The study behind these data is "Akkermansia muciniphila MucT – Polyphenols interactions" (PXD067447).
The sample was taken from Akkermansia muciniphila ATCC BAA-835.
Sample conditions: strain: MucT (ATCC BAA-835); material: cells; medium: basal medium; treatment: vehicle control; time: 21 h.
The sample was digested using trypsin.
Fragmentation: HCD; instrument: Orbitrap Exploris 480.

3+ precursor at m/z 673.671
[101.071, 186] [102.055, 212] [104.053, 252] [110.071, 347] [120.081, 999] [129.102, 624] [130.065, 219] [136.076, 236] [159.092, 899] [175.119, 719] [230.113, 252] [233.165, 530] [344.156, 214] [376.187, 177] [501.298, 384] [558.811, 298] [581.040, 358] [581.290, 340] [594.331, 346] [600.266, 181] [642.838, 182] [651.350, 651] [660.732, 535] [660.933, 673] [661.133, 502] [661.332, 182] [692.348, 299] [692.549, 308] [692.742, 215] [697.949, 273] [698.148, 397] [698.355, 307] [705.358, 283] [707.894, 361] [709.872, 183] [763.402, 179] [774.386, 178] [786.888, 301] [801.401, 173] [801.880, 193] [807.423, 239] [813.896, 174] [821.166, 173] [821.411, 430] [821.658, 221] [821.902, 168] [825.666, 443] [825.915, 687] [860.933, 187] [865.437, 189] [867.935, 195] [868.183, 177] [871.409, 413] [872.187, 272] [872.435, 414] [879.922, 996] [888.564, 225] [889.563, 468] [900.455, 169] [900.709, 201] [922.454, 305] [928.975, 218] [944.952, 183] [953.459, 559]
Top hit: LFDAYWEYFRPARER
Posterior probability: 0.90
Mods: none | Formula: C96H131N25O24 | Calculated mass: 2017.9799 Da | Intensity explained: 30% | Species: Akkermansia muciniphila | Observed mass: 2017.991 Da | Residues whose order the peaks leave open: W6-E14
Ion assignments:
* 175.119 = y1
* 705.358 = y10(2+)
* 786.888 = y11(2+)
* 879.922 = y13(2+)
* 953.459 = y14(2+)
* 376.187 = b3
* 813.896 = y12-17(2+)
* 871.409 = y13-17(2+)
* 233.165 = a2
* 102.055 = imm(E)
* 120.081 = imm(F)
* 136.076 = imm(Y)
* 159.092 = imm(W)